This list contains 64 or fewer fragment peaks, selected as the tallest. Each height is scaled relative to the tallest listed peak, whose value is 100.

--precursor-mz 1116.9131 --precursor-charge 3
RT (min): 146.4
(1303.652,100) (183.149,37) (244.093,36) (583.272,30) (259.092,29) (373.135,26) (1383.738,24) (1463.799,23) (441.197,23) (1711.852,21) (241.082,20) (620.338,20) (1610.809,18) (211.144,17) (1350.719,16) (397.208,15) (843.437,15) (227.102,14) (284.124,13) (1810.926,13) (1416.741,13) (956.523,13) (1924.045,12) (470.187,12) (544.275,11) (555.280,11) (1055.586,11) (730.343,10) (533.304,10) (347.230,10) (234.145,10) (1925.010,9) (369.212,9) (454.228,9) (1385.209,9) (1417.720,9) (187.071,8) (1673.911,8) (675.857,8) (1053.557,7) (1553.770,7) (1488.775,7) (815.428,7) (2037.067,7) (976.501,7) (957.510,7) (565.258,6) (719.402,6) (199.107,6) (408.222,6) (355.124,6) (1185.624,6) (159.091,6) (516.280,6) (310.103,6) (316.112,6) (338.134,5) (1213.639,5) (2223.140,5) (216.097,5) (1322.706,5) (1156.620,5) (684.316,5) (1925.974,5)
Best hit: GGEEPLPEGLFWLLVTGHIPTEEQVSWLSK
Confidence in the match: confident, 99%
Mass error: +2.9 ppm
Matched intensity: 72%
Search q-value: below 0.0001
Protein's organism: Homo sapiens
Measured neutral mass: 3347.717 Da
Matched peaks: y2 at 234.15 | y3 at 347.23 | y4 at 533.30 | y5 at 620.34 | y6 at 719.40 | y8 at 976.50 | y11 at 1303.65 | y12 at 1416.74 | y13 at 1553.77 | y14 at 1610.81 | y15 at 1711.85 | y16 at 1810.93 | y17 at 1924.05 | y18 at 2037.07 | y19 at 2223.14 | y20^2 at 1185.62 | y24^2 at 1383.74 | y26^2 at 1488.78 | b3 at 244.09 | b4 at 373.14 | b5 at 470.19 | b6 at 583.27 | y4-17 at 516.28 | y9-18^2 at 544.28 | b4-18 at 355.12 | b6-18 at 565.26 | a3 at 216.10 | int(PL-28) at 183.15 | int(GE) at 187.07 | int(PT) at 199.11 | int(PL) at 211.14 | int(EP) at 227.10 | int(EE-18) at 241.08 | int(EE) at 259.09 | int(PEG) at 284.12 | int(GEE) at 316.11 | int(LPEG) at 397.21 | int(PTEEQV) at 684.32 | Imm-W at 159.09

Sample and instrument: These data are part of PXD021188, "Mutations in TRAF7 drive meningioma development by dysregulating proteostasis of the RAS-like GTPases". Species sampled: Homo sapiens. The study asks how loss of the E3 ubiquitin ligase TRAF7, mutated in meningioma, rewires the proteome of primary meningeal cells. These shotgun proteome runs likely compare TRAF7 knockdown (shTRAF7) with GFP control knockdown (shGFP), in triplicate. The sample: material: primary meningeal cells; extract: tryptic digest, total proteome. The protein sample was treated with trypsin for digestion. These spectra were measured on Q Exactive HF.